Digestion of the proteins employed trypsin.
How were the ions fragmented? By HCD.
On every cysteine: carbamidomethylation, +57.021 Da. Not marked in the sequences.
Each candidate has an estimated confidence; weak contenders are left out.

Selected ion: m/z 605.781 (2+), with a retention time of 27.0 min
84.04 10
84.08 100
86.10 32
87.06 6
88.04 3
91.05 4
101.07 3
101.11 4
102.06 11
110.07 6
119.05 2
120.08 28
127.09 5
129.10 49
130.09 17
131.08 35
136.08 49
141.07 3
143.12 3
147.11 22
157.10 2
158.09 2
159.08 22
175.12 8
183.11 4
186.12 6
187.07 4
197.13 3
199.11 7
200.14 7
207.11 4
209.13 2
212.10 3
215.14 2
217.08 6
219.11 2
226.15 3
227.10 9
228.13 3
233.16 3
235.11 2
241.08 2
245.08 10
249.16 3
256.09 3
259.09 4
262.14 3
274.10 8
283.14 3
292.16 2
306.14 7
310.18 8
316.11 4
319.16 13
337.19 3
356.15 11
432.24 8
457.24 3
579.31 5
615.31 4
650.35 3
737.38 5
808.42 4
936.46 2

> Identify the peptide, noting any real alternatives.
SADEASAFIGDK
Certainty: 99%

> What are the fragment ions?
imm. E-H2O = 84.04 | imm. K-NH3 = 84.08 | imm. L/I = 86.10 | imm. D = 88.04 | imm. K = 101.11 | imm. E = 102.06 | imm. F = 120.08 | y1-H2O = 129.10 | y1-NH3 = 130.09 | a2 = 131.08 | b2-H2O = 141.07 | y1 = 147.11 | b2 = 159.08 | b3-H2O = 256.09 | y2 = 262.14 | b3 = 274.10 | internal SAF = 306.14 | internal ADE = 316.11 | y3 = 319.16 | y4 = 432.24 | y5 = 579.31 | y6 = 650.35 | y7 = 737.38 | y8 = 808.42

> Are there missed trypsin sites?
Count: 0.

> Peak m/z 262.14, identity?
The m/z 262.14 peak is y2, meaning the last 2 residues (DK), charge 1+.

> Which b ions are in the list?
b2 and b3.

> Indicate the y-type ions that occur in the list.
y1, y2, y3, y4, y5, y6, y7 and y8.